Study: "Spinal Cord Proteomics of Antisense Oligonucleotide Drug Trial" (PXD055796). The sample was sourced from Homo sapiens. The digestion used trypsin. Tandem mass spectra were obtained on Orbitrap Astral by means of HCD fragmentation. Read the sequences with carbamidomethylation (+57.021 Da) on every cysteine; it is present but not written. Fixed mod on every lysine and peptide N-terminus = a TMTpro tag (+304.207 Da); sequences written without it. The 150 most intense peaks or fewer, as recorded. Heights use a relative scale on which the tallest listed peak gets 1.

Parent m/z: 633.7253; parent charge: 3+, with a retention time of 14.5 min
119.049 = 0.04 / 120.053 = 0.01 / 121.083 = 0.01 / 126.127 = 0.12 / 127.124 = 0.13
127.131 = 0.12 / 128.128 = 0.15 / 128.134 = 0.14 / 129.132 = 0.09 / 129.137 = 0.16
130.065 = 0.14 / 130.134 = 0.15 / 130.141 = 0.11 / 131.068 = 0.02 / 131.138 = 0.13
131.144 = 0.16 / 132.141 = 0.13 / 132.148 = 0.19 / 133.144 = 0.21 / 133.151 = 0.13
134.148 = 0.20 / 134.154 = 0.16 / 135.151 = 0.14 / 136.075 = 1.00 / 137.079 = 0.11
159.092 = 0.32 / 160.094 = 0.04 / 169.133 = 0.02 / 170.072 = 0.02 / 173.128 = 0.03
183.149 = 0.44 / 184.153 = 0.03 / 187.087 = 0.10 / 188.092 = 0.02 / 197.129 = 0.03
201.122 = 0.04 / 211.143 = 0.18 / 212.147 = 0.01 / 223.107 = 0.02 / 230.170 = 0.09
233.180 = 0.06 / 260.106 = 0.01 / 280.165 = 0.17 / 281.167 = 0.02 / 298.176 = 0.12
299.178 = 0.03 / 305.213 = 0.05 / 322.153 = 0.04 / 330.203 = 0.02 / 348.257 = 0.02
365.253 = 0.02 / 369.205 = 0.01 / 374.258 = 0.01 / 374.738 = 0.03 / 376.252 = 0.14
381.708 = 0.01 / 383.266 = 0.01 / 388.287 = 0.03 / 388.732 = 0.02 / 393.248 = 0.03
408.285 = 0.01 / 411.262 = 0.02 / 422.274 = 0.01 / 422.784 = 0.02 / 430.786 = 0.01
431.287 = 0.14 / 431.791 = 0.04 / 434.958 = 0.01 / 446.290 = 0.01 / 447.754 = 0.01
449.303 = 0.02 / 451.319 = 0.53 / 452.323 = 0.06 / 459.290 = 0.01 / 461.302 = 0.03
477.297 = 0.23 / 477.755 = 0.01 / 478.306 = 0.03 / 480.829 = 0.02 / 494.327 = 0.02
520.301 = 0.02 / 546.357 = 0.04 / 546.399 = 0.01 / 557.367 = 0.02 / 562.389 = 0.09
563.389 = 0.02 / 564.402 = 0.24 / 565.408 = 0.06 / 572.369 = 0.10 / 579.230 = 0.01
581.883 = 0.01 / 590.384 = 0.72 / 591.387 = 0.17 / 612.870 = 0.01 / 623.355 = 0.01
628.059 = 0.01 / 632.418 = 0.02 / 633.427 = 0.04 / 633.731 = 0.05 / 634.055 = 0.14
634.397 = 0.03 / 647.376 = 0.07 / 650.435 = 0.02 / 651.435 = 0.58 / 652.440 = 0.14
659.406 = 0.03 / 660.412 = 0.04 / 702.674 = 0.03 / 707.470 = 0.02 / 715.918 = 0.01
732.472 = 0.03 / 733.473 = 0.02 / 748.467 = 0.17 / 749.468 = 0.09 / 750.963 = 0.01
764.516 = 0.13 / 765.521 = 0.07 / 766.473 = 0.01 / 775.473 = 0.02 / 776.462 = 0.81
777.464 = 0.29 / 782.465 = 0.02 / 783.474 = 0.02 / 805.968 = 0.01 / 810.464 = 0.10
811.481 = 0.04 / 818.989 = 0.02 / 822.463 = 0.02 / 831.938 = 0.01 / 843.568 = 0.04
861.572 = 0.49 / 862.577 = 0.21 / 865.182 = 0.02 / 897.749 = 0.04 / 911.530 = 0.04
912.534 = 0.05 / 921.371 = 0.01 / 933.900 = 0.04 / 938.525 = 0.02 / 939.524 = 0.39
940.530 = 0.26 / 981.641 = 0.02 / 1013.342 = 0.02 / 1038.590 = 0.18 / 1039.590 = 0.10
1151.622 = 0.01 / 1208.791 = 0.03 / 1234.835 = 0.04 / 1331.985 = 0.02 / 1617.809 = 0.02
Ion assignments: 451.319 = y1, 564.402 = y2, 651.435 = y3, 764.516 = y4, 861.572 = y5, 431.287 = y5++, 480.829 = y6++, 376.252 = b1, 477.297 = b2, 590.384 = b3, 776.462 = b4, 939.524 = b5, 1038.590 = b6, 633.427 = y3-H2O, 843.568 = y5-H2O, 459.290 = b2-H2O, 572.369 = b3-H2O, 348.257 = a1, 449.303 = a2, 562.389 = a3, 748.467 = a4, 911.530 = a5, 169.133 = internal VP-CO, 173.128 = internal LS-CO, 183.149 = internal PL-CO, 197.129 = internal VP, 201.122 = internal LS, 211.143 = internal PL, 280.165 = internal PLS-H2O, 298.176 = internal PLS, 411.262 = internal PLSL, 136.075 = immonium Y, 159.092 = immonium W, 305.213 = intact tag, 126.127 = tag reporter, 127.124 = tag reporter, 127.131 = tag reporter, 128.128 = tag reporter, 128.134 = tag reporter, 129.132 = tag reporter, 129.137 = tag reporter, 130.134 = tag reporter, 130.141 = tag reporter, 131.138 = tag reporter, 131.144 = tag reporter, 132.141 = tag reporter, 132.148 = tag reporter, 133.144 = tag reporter, 133.151 = tag reporter, 134.148 = tag reporter, 134.154 = tag reporter, 135.151 = tag reporter, 137.079 = immonium Y isotope, 160.094 = immonium W isotope, 184.153 = internal PL-CO isotope, 212.147 = internal PL isotope, 281.167 = internal PLS-H2O isotope, 299.178 = internal PLS isotope, 431.791 = y5++ isotope, 452.323 = y1 isotope, 563.389 = a3 isotope, 565.408 = y2 isotope, 591.387 = b3 isotope, 652.440 = y3 isotope, 749.468 = a4 isotope, 765.521 = y4 isotope, 777.464 = b4 isotope, 862.577 = y5 isotope, 940.530 = b5 isotope, 1039.590 = b6 isotope
Best candidate: ATLWYVPLSLK
Estimated probability: 99%
Formula: C80[13C]14H149N15[15N]4O21
Precursor mass error: +0.7 ppm
Backbone bonds with an ion: 10 of 10
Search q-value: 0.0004
From protein: Cytosolic acyl coenzyme A thioester hydrolase (ACOT7, O00154)
Position in protein: 158-168
Protein's organism: Homo sapiens
Neutral mass: 1898.154 Da
Residues the ladder does not order: none